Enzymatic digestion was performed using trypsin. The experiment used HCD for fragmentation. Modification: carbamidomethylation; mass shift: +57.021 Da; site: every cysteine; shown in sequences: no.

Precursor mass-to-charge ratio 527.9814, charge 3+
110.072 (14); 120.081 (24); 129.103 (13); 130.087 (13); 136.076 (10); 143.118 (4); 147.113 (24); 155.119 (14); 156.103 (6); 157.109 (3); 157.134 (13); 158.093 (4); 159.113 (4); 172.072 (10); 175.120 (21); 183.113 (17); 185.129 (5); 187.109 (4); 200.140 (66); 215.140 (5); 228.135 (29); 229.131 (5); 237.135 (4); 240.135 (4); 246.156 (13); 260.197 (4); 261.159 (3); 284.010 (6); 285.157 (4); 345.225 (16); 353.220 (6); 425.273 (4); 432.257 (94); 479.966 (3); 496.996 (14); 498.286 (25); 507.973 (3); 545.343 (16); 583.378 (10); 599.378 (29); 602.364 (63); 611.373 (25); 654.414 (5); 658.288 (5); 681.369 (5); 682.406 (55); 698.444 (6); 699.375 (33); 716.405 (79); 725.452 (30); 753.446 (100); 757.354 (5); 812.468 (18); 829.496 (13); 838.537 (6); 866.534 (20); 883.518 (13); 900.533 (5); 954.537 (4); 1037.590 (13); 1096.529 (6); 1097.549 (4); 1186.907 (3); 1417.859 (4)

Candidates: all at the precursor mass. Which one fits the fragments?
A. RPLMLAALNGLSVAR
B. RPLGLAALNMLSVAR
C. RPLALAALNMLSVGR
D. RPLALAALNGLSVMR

The answer is A, RPLMLAALNGLSVAR. b and y ion matches: 15 for A, 6 for B, 1 for C and 1 for D.

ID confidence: 99%
Labelled peaks:
175.12 → y1
246.16 → y2
345.23 → y3
432.26 → y4
545.34 → y5
602.36 → y6
716.41 → y7
829.50 → y8
900.53 → y9
498.29 → b4
611.37 → b5
682.41 → b6
753.45 → b7
866.53 → b8
1037.59 → b10
157.11 → y1-H2O
158.09 → y1-NH3
229.13 → y2-NH3
699.38 → y7-NH3
812.47 → y8-NH3
954.54 → y10-NH3
237.14 → b2-NH3
583.38 → a5
654.41 → a6
725.45 → a7
838.54 → a8
157.13 → int(LA-CO)
159.11 → int(SV-CO)
172.07 → int(NG)
185.13 → int(LA)
187.11 → int(SV)
200.14 → int(LN-CO)
228.14 → int(LN)
285.16 → int(LNG)